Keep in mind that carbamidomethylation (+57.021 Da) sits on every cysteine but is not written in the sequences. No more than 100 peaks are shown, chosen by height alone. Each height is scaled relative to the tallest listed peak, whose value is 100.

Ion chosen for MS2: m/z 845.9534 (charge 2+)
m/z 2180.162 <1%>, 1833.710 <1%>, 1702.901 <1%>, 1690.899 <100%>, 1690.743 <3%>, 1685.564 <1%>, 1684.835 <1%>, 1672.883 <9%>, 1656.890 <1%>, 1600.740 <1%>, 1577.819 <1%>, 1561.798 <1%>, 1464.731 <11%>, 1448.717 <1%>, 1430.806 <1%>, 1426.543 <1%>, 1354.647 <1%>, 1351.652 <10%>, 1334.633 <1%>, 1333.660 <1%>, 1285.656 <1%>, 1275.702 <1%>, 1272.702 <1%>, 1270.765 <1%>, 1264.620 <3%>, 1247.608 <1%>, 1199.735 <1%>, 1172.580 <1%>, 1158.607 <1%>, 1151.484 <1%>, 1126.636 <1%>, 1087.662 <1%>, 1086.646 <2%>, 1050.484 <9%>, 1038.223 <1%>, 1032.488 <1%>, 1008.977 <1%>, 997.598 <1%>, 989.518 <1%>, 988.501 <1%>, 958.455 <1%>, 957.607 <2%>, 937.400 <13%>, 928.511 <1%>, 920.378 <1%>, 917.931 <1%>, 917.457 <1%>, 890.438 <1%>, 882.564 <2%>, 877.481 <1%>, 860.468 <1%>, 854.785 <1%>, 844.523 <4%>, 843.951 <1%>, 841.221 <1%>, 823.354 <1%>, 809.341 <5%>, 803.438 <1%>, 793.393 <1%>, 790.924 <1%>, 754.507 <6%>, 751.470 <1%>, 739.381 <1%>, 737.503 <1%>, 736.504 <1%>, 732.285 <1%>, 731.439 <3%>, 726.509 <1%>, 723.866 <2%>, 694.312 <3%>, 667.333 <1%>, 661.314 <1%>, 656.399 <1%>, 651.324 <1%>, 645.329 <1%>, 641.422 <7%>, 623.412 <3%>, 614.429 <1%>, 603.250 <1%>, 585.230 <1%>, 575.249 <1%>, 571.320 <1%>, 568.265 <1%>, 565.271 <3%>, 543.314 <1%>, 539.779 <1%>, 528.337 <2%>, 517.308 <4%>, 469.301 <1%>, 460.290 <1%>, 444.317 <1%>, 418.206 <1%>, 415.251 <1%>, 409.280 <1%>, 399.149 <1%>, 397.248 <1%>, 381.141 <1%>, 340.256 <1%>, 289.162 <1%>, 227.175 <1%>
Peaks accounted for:
mz,ion
289.162,y(2)
418.206,y(3)
565.271,y(4)
694.312,y(5)
809.341,y(6)
937.400,y(7)
1050.484,y(8)
1264.620,y(9)
1351.652,y(10)
1464.731,y(11)
1577.819,y(12)
227.175,b(2)
340.256,b(3)
641.422,b(5)
754.507,b(6)
882.564,b(7)
997.598,b(8)
1126.636,b(9)
920.378,y(7)-NH3
723.866,y(11)-H2O²⁺
409.280,b(4)-H2O
623.412,b(5)-H2O
726.509,a(6)
1690.899,parent
528.337,int(LISK[hydroxyisobutyryl])
543.314,int(SK[hydroxyisobutyryl]LQ)
First choice: LLISK[hydroxyisobutyryl]LQDEFENR [90%]
Mods: hydroxyisobutyrylation on K5; Chemical formula: C75H123N19O25; Monoisotopic mass: 1689.8938 Da; Mass error: -0.9 ppm; Explained intensity: 75%; Cleavages seen: 11 of 12; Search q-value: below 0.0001; From protein: Eukaryotic translation initiation factor 4 gamma 2 (Eif4g2, Q62448); Location: 166-178; Protein's organism: Mus musculus; Stretches of unproven order: N12-R13

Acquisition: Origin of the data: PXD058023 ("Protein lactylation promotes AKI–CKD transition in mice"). The specimen is from Mus musculus. The sample: material: kidney. Peptides were produced with trypsin as the protease. The mass spectrometer was timsTOF Pro. Fragment peaks have been charge-reduced to 1+ wherever their charge could be determined.